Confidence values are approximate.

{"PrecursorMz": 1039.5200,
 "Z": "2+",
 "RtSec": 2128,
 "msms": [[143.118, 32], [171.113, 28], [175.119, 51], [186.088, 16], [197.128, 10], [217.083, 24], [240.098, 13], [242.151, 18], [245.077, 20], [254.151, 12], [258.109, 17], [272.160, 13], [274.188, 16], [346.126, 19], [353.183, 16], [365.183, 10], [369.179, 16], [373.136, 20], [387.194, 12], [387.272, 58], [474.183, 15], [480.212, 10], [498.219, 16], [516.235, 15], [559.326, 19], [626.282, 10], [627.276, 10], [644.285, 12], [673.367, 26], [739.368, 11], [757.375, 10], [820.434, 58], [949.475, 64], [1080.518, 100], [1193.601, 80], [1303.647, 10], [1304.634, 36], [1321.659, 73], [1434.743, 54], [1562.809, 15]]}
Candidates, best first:
* GLTDEQLQLMEFNGDIVR [99%]
PTMs: none
Calculated mass: 2077.0150 Da
Cleavages seen: 14 of 17
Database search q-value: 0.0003
From protein: Nitrate ABC transporter, integral membrane subunit (Modular protein) (nrtB, A0A0K2G9T2)
Organism: Nitrospira moscoviensis
Observed mass: 2077.025 Da
Stretches of unproven order: G1-L2, D4-E5, G14-D15
Assignments: 143.12 -> a2, 171.11 -> b2, 175.12 -> y1, 217.08 -> internal TD, 240.10 -> internal EQ-18, 242.15 -> internal QL, 245.08 -> internal DE, 254.15 -> b3-18, 258.11 -> internal EQ, 272.16 -> b3, 274.19 -> y2, 346.13 -> internal TDE, 369.18 -> b4-18, 373.14 -> internal DEQ, 387.27 -> y3, 474.18 -> internal TDEQ, 498.22 -> b5-18, 516.24 -> b5, 559.33 -> y5, 626.28 -> b6-18, 644.29 -> b6, 673.37 -> y6, 739.37 -> b7-18, 757.38 -> b7, 820.43 -> y7, 949.48 -> y8, 1080.52 -> y9, 1193.60 -> y10, 1303.65 -> y11-18, 1304.63 -> y11-17, 1321.66 -> y11, 1434.74 -> y12, 1562.81 -> y13

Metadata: Organism: Nitrospira moscoviensis. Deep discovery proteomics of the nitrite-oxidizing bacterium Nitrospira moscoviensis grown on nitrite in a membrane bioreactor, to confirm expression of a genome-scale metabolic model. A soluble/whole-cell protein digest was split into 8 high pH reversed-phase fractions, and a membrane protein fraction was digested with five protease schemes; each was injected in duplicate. The sample: strain: M-1; genome: NZ_CP011801.1; material: cells; medium: NOB mineral salts medium with nitrite; setting: membrane bioreactor, steady state; extract: membrane protein fraction (DDM solubilised). The proteins underwent trypsin digestion. The instrument used was Q Exactive.